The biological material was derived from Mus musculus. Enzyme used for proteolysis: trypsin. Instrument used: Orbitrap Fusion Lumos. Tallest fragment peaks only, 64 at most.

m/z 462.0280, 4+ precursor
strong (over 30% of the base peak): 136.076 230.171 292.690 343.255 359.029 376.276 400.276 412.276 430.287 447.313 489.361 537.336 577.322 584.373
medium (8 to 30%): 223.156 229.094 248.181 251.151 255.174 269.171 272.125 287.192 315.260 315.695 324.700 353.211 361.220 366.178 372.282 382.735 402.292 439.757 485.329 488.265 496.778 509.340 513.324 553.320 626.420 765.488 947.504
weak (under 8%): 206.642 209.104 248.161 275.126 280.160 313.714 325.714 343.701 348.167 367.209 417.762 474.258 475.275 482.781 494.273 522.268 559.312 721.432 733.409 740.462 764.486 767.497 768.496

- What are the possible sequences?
  (tmt)-GIHLNNNLNHLK(tmt)
Conf.: almost certain, 99%

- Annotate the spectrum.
  y1 (376.276), tag ion (230.171), b2 (400.276), y2 (489.361), b3 (537.336), a2 (372.282), b1 (287.192), y7+++ (361.220), b3++ (269.171), b7++ (496.778), b8++ (553.320), a3 (509.340), b5++ (382.735), b6++ (439.757), y3 (626.420), b7-NH3++ (488.265), y3++ (313.714), b4++ (325.714), y4 (740.462)

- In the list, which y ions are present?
  y1, y2, y3, y4 and y7.